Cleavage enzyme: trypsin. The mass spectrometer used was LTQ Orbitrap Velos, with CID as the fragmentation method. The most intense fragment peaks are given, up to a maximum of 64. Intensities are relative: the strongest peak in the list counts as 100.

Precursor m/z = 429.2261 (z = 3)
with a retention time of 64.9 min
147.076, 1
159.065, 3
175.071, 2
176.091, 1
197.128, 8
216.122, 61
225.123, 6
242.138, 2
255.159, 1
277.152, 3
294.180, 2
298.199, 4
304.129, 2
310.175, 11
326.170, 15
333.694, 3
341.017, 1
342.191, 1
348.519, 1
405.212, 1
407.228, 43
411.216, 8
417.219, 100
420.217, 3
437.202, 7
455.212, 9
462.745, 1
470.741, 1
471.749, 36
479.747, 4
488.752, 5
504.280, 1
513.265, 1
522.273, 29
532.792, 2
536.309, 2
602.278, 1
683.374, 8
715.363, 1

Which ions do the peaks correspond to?
310.175 y2+ +YK, 277.152 y4++ +KD, 333.694 y5++ +L, 407.228 y6++ +F, 471.749 y7++ +Q[+0.9840], 522.273 y8++ +T, 348.519 y8+++, 488.752 b8++, 147.076 y2-NH3++, 462.745 y7-H2O++, 513.265 y8-H2O++, 225.123 b2-H2O+, 326.170 b3-H2O+, 455.212 b4-H2O+, 602.278 b5-H2O+, 715.363 b6-H2O+, 479.747 b8-H2O++, 504.280 int FLKD

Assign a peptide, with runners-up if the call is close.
{"ELTQ[+0.9840]FLKDYK": 0.99}